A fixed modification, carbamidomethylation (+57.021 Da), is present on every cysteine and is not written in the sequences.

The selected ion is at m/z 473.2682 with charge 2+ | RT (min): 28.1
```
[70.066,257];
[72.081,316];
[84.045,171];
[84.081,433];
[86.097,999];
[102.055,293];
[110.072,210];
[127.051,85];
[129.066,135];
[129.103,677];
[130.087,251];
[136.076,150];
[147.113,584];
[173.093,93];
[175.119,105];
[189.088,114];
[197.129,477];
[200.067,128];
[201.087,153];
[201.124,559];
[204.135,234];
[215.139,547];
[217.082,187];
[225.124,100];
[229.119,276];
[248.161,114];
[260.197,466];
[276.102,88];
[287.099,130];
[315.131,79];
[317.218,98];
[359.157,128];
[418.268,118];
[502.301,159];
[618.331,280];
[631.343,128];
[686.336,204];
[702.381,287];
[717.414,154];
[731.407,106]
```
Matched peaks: 147.113: y1 | 260.197: y2 | 717.414: y6 | 229.119: b2 | 686.336: b6 | 129.103: y1-18 | 130.087: y1-17 | 201.124: a2 | 359.157: int. KDD | 72.081: imm(V) | 84.081: imm(K-17) | 86.097: imm(L/I)
Best candidate: DLVKDDIK (90%)
Modified residues: none; Theoretical neutral mass: 944.5179 Da; Precursor error: +4.2 ppm; Explained intensity: 50%; Protein: Pyruvate dehydrogenase protein X component, mitochondrial (Pdhx, Q8BKZ9); Species: Mus musculus; Measured neutral mass: 944.522 Da; Order taken from the database: D1-L2, V3-D6

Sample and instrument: Species sampled: Mus musculus. The sample: material: brain tryptic digest; dose: 100 ng peptide injected. Digestion was done with trypsin. Instrument = Q Exactive; fragmentation = HCD.